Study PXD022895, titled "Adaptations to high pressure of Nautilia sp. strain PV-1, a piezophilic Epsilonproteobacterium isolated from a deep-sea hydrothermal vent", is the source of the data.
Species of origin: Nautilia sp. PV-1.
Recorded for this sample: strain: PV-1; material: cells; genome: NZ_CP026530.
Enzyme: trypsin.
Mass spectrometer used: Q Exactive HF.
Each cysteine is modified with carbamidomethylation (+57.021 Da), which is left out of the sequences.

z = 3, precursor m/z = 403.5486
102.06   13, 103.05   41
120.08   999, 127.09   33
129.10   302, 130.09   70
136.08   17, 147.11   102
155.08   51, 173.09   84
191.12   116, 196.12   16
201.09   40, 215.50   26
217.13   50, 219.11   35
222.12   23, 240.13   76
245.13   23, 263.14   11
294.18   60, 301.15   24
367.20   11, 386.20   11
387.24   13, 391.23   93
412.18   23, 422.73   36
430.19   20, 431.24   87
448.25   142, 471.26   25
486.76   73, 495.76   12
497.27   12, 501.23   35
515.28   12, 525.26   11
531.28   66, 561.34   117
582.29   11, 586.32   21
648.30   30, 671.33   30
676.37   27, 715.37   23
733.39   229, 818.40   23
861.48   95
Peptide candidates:
1. FAEKGDLGPFK | firm
Mods: none
Precursor mass error: +0.2 ppm
Matched intensity: 89%
Backbone bonds with an ion: 10 of 10
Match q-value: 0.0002
Source protein: Quinone-reactive Ni/Fe-hydrogenase large chain (NAMH_0575, B9L8N3)
Protein positions: 163-173
Precursor neutral mass: 1207.624 Da
Order not shown by the fragments: none
Peak identities: y1 at 147.11, y2 at 294.18, y3 at 391.23, y3²⁺ at 196.12, y4 at 448.25, y5 at 561.34, y6 at 676.37, y7 at 733.39, y7²⁺ at 367.20, y8 at 861.48, y8²⁺ at 431.24, y9²⁺ at 495.76, y10²⁺ at 531.28, b2 at 219.11, b6 at 648.30, b8 at 818.40, y1-H2O at 129.10, y1-NH3 at 130.09, y7-H2O at 715.37, y8-NH3²⁺ at 422.73, y9-H2O²⁺ at 486.76, a2 at 191.12, GP-CO internal at 127.09, GP internal at 155.08, AE-CO internal at 173.09, AE internal at 201.09, PF-CO internal at 217.13, PF internal at 245.13, KGD internal at 301.15, AEKG internal at 386.20, EKGD internal at 430.19, imm E at 102.06, imm F at 120.08